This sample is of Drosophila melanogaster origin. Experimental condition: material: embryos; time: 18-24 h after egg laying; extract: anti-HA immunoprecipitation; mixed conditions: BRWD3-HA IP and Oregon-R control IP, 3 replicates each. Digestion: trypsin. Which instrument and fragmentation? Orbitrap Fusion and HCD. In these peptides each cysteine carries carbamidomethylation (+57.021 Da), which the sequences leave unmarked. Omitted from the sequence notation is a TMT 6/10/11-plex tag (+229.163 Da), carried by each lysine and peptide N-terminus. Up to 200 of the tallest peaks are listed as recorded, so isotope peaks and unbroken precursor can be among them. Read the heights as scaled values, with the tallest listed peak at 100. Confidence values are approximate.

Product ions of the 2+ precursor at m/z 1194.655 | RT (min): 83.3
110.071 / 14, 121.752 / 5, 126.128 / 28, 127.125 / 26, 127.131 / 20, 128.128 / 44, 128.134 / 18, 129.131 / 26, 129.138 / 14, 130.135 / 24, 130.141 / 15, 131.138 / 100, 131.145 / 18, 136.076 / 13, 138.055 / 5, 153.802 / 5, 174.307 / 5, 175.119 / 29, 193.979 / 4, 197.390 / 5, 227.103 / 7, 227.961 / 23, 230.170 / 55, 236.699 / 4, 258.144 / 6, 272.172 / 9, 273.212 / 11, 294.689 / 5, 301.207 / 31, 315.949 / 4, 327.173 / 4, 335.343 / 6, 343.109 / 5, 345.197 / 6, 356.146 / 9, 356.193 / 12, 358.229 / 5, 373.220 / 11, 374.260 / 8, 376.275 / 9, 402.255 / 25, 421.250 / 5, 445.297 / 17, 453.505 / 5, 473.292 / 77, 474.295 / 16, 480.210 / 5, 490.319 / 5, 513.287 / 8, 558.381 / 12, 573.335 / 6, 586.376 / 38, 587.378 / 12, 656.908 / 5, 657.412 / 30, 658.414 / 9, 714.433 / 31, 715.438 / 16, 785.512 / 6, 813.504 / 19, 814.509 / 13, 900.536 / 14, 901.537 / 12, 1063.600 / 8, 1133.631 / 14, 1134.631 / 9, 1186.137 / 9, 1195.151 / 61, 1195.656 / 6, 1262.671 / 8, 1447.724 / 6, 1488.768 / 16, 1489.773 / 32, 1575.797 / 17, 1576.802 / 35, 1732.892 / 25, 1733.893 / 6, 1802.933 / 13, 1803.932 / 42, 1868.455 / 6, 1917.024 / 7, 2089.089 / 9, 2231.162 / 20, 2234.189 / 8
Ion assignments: y1+ at 175.119; y3+ at 373.220; y5+ at 573.335; y11+ at 1133.631; y12+ at 1262.671; y14+ at 1488.768; y15+ at 1575.797; y18+ at 1802.933; b1+ at 301.207; b2+ at 402.255; b3+ at 473.292; b4+ at 586.376; b5+ at 657.412; b6+ at 714.433; b7+ at 813.504; b8+ at 900.536; y3-NH3+ at 356.193; a1+ at 273.212; a2+ at 374.260; a3+ at 445.297; a4+ at 558.381; a7+ at 785.512; precursor-NH3++ at 1186.137; int. PE at 227.103; int. PEE at 356.146; intact tag at 230.170; reporter at 126.128; reporter at 127.125; reporter at 127.131; reporter at 128.128; reporter at 128.134; reporter at 129.131; reporter at 129.138; reporter at 130.135; reporter at 130.141; reporter at 131.138; reporter at 131.145; b3+ iso1 at 474.295; b4+ iso1 at 587.378; b5+ iso1 at 658.414; b6+ iso1 at 715.438; b7+ iso1 at 814.509; b8+ iso1 at 901.537; y11+ iso1 at 1134.631
Best candidate: ATAIAGVSPEEAAAFSISLPTR
Certainty: secure, 99%
Molecular formula: C103[13C]4H175N26[15N]O34
Intensity explained: 68%
Backbone bonds with an ion: 13 of 21
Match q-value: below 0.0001
Protein's organism: Drosophila melanogaster
Measured neutral mass: 2387.295 Da